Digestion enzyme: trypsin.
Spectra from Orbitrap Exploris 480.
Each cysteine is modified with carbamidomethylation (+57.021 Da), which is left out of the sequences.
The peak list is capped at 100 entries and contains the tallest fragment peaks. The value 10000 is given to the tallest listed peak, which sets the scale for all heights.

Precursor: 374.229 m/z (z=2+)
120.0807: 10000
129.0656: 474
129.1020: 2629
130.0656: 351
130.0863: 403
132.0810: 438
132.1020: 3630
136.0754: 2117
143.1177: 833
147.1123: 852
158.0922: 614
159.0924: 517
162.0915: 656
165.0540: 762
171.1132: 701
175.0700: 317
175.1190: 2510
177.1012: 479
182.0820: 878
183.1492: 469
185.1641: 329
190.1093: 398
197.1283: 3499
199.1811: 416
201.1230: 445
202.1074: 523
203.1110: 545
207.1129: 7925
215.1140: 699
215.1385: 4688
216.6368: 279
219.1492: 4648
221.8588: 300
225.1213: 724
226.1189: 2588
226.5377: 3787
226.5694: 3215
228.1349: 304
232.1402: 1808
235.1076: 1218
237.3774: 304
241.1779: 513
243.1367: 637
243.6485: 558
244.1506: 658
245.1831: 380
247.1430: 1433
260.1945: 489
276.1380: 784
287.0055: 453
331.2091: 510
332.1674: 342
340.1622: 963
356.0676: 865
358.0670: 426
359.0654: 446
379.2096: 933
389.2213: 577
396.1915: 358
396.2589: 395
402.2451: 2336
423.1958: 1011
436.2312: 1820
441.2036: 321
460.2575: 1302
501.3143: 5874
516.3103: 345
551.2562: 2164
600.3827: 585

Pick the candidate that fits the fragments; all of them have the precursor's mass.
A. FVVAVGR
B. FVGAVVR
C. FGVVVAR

Answer: A

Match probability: 0.99
Explained peaks:
imm. F	120.0807
y1-NH3	158.0922
y1	175.1190
y2-NH3	215.1140
a2	219.1492
int. AVG	228.1349
y2	232.1402
b2	247.1430
y3	331.2091
y4	402.2451
y5	501.3143
y6	600.3827